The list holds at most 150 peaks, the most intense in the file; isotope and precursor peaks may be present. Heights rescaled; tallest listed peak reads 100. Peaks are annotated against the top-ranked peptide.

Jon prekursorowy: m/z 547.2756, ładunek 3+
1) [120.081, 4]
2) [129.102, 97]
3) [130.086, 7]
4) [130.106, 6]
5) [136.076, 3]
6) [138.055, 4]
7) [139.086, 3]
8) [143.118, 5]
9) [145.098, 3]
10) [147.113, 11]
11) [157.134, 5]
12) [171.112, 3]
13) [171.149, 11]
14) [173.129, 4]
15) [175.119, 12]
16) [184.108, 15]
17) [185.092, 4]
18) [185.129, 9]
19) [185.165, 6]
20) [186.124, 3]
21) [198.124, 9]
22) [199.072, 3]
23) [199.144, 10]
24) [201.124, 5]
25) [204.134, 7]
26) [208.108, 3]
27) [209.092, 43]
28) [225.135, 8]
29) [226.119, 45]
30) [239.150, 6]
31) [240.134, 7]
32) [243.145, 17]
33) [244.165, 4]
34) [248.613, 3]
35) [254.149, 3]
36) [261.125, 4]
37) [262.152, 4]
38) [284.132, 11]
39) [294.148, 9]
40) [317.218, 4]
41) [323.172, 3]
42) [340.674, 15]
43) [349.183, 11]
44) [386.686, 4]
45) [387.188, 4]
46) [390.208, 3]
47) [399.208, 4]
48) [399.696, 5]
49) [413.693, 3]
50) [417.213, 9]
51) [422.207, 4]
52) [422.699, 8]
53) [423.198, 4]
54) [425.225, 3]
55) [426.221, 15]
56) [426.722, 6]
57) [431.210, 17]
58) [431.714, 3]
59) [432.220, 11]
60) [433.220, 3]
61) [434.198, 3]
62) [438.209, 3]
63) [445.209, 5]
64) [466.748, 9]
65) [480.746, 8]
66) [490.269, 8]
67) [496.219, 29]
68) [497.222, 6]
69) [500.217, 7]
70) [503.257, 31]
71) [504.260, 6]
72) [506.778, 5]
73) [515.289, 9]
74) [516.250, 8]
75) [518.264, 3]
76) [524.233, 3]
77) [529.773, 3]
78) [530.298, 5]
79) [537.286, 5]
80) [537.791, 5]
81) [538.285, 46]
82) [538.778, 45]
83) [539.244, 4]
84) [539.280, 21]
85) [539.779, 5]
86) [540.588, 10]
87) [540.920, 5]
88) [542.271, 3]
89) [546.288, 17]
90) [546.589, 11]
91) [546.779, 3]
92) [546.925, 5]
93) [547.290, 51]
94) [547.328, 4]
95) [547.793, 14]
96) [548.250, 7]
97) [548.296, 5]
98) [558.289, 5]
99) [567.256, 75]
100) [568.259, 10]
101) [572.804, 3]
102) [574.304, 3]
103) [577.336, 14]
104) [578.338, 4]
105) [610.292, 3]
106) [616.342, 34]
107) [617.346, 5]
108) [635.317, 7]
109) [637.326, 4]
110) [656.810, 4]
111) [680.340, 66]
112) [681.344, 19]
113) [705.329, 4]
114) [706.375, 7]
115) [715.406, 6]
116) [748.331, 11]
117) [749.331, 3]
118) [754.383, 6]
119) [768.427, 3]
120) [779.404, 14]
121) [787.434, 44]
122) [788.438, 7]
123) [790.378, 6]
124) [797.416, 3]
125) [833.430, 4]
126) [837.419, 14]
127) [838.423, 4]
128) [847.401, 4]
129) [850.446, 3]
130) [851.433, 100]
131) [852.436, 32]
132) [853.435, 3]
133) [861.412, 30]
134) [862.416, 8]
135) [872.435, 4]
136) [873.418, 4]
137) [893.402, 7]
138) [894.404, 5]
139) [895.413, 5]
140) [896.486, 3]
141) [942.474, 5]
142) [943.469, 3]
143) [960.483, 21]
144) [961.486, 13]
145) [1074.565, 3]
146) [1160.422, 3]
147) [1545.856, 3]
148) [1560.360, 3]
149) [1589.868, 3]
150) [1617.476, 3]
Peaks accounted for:
175.119: y1+
262.152: y2+
349.183: y3+
496.219: y4+
248.613: y4++
567.256: y5+
284.132: y5++
680.340: y6+
340.674: y6++
779.404: y7+
390.208: y7++
850.446: y8+
574.304: b5+
790.378: b7+
861.412: b8+
431.210: b8++
960.483: b9+
480.746: b9++
537.286: b10++
572.804: b11++
432.220: y4-CH4SO+
503.257: y5-CH4SO+
616.342: y6-CH4SO+
715.406: y7-CH4SO+
417.213: y8-NH3++
386.686: b7-H2O++
797.416: b8-CH4SO+
422.207: b8-H2O++
422.699: b8-NH3++
896.486: b9-CH4SO+
942.474: b9-H2O+
387.188: int SEAV
423.198: b8-NH3++ 13C
431.714: b8++ 13C
433.220: y4-CH4SO+ 13C
497.222: y4+ 13C
504.260: y5-CH4SO+ 13C
537.791: b10++ 13C
568.259: y5+ 13C
617.346: y6-CH4SO+ 13C
681.344: y6+ 13C
862.416: b8+ 13C
943.469: b9-H2O+ 13C
961.486: b9+ 13C
Proposed peptide: IKM(ox)QGSEAVLAM(ox)SSR
How sure: near certain, 99%
Molecular formula: C66H118N20O24S2 | Calculated monoisotopic mass: 1638.8069 Da | Mass error: -1.2 ppm | Intensity explained: 33% | Backbone bonds with an ion: 9 of 14 | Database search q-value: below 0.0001 | From protein: Splicing factor 3B subunit 3 (Sf3b3, Q9W0M7) | Taxon: Drosophila melanogaster | Neutral mass: 1638.805 Da | Stretches of unproven order: I1-G5, S6-E7

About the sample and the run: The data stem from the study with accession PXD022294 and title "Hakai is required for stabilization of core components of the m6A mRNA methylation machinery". Sampled organism(s): Drosophila melanogaster. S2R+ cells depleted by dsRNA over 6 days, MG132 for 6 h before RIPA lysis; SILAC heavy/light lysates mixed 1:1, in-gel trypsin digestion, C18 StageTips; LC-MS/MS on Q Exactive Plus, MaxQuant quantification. The proteins underwent trypsin digestion. MS instrument: Q Exactive Plus | fragmentation: HCD.